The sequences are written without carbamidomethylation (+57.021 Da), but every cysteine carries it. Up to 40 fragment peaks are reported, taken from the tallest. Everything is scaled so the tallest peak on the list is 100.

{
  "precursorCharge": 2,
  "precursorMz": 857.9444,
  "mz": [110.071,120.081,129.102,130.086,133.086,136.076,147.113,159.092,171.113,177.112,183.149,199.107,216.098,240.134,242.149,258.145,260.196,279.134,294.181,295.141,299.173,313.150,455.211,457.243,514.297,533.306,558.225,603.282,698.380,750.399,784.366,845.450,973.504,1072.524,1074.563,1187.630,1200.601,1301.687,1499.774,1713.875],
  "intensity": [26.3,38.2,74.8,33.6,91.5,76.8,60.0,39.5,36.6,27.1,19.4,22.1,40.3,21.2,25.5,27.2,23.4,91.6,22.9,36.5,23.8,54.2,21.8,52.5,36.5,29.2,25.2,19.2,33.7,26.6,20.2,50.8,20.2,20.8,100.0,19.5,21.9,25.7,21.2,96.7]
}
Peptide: TNPTNITQFAAVYFK, probability 0.99
PTMs: none | Formula: C80H119N19O23 | Monoisotopic mass: 1713.8726 Da | Precursor mass error: +0.9 ppm | Matched intensity: 56% | Bond coverage: 11 of 14 | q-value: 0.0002 | Protein's organism: Mus musculus | Neutral mass: 1713.874 Da | Residues the ladder does not order: T1-N2, A10-V12
Assigned peaks: imm. F at 120.081 | y1-H2O at 129.102 | y1-NH3 at 130.086 | imm. Y at 136.076 | y1 at 147.113 | int AV at 171.113 | int PT at 199.107 | b2 at 216.098 | int AAV at 242.149 | y2 at 294.181 | b3-H2O at 295.141 | b3 at 313.150 | y3 at 457.243 | y6 at 698.380 | y13²⁺ at 750.399 | y7 at 845.450 | y8 at 973.504 | y9 at 1074.563 | y10 at 1187.630 | y11 at 1301.687 | y13 at 1499.774

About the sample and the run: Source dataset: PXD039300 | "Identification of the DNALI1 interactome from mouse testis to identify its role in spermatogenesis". This one is from Mus musculus. Testis lysate immunoprecipitated with anti-DNALI1 antibody and protein A/G beads; eluates acetone-precipitated, trypsin-digested; nanoLC on C18 PepMap 25 cm column, 53 min gradient, Orbitrap Fusion, HCD data-dependent acquisition. Recorded for this sample: material: testis; genotype: wild type; treatment: anti-DNALI1 immunoprecipitation; extract: anti-DNALI1 immunoprecipitate; method: Orbitrap Fusion HCD DDA. Digest: trypsin. Note that fragments of known charge are reported as if singly charged.